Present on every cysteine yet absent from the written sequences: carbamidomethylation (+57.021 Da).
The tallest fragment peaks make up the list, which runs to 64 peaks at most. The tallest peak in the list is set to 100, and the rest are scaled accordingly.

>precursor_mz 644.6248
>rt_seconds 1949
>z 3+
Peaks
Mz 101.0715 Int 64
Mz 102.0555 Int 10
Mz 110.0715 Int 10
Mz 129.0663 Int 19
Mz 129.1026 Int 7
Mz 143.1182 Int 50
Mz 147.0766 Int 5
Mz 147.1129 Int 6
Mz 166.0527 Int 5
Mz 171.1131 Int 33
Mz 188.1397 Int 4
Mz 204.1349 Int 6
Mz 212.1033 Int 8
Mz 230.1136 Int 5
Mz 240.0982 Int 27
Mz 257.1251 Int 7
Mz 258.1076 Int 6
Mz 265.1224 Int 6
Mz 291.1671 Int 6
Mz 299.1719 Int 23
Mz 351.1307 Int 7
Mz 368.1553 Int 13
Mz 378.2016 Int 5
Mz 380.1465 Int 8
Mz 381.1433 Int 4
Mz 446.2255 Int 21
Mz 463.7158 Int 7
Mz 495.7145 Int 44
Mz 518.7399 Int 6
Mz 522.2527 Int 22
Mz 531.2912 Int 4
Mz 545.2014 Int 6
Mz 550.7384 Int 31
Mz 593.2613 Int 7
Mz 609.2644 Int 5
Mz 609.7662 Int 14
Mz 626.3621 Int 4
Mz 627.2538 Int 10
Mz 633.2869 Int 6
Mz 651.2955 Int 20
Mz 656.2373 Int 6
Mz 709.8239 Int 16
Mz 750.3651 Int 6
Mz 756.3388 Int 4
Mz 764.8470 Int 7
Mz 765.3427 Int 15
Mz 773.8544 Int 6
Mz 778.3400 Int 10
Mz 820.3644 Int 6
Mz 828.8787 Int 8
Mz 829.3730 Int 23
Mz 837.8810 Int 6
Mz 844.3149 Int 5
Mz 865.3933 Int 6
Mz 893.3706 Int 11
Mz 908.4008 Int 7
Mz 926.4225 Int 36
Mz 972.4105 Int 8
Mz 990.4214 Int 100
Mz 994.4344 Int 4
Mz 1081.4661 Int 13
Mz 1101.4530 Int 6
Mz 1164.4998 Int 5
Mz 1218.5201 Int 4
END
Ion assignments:
101.0715: Q immonium
102.0555: a1
110.0715: H immonium
129.1026: y1-H2O
147.1129: y1
204.1349: y2
230.1136: a2
240.0982: b2-H2O
258.1076: b2
291.1671: y3
368.1553: b3-H2O
378.2016: y4
522.2527: y6
609.7662: y12^2
633.2869: y7-H2O
651.2955: y7
709.8239: y14^2
750.3651: y8
764.8470: y15-H2O^2
765.3427: y15-NH3^2
773.8544: y15^2
828.8787: y16-H2O^2
829.3730: y16-NH3^2
837.8810: y16^2
865.3933: y9
994.4344: y10
1081.4661: y11
1164.4998: b10-H2O
1218.5201: y12
Candidate peptides:
- EQQQSLHSEDVEGSSSGK	confident, 99%
Chemical formula: C76H122N24O35 | Matched intensity: 40% | Bond coverage: 14 of 17 | Taxon: Gallus gallus

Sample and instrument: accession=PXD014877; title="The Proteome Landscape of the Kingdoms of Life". Conditions of this sample: organism: Gallus gallus; fraction: high-pH fraction 7. Proteins were digested with trypsin. Measured on Q Exactive (HCD).